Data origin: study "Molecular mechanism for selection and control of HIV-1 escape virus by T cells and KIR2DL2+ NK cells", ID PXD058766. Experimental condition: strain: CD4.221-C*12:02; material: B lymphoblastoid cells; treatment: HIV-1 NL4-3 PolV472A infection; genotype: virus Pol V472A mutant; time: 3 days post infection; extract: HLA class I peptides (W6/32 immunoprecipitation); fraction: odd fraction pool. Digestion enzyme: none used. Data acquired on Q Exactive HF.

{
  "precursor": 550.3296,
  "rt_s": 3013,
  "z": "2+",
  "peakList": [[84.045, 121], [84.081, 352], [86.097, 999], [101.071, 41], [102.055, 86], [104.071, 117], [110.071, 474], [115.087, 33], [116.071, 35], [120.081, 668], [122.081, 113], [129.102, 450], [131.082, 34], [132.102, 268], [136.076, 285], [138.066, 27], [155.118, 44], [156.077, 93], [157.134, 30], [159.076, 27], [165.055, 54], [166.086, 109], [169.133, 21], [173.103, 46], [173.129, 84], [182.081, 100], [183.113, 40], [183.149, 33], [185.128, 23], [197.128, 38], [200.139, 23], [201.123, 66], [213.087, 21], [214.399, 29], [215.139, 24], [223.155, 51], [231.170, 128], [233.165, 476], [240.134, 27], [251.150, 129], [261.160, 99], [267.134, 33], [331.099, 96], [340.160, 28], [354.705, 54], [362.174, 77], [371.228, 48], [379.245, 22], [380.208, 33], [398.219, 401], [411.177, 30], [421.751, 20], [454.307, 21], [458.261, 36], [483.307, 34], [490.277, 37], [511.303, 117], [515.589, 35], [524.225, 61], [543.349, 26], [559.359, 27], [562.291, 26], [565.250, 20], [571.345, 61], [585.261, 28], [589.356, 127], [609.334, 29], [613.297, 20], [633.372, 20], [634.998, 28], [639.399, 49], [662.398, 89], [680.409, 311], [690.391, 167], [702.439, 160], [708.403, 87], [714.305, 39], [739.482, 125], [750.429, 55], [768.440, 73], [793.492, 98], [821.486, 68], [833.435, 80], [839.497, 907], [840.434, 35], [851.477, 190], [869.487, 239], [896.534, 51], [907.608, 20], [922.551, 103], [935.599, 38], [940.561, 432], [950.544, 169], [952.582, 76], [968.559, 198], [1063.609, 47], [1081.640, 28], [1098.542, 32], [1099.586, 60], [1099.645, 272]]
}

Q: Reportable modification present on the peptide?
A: No, none.

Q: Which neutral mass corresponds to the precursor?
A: The expression (m/z − 1.00728) × 2 evaluates to 1098.645 Da.

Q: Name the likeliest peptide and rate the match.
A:
* FLHIKETVL - 99%

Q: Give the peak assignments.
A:
imm E-H2O 84.045
imm K-NH3 84.081
imm L/I 86.097
imm E 102.055
imm H 110.071
imm F 120.081
y(1) 132.102
internal-TV-CO 173.129
internal-TV-H2O 183.113
internal-TV 201.123
internal-LH-CO 223.155
y(2) 231.170
a(2) 233.165
internal-LH 251.150
b(2) 261.160
internal-IKE 371.228
internal-HIK 379.245
b(3)-H2O 380.208
b(3) 398.219
internal-KETV 458.261
a(4) 483.307
b(4) 511.303
y(5)-H2O 571.345
y(5) 589.356
b(5) 639.399
y(6) 702.439
b(6)-H2O 750.429
b(6) 768.440
y(7)-H2O 821.486
y(7) 839.497
b(7)-H2O 851.477
b(7) 869.487
a(8) 940.561
b(8)-H2O 950.544
y(8) 952.582
b(8) 968.559
parent 1099.645

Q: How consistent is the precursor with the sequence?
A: Theoretical m/z = 550.3291, thus error = +0.8 ppm.

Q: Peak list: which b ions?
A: b2, b3, b4, b5, b6, b7 and b8.

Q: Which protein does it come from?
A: Programmed cell death 6-interacting protein (PDCD6IP, Q8WUM4, Homo sapiens), residues 160 to 168.

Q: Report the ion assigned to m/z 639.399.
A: m/z 639.399 is due to b(5), that is, the first 5 residues (FLHIK), charge 1+.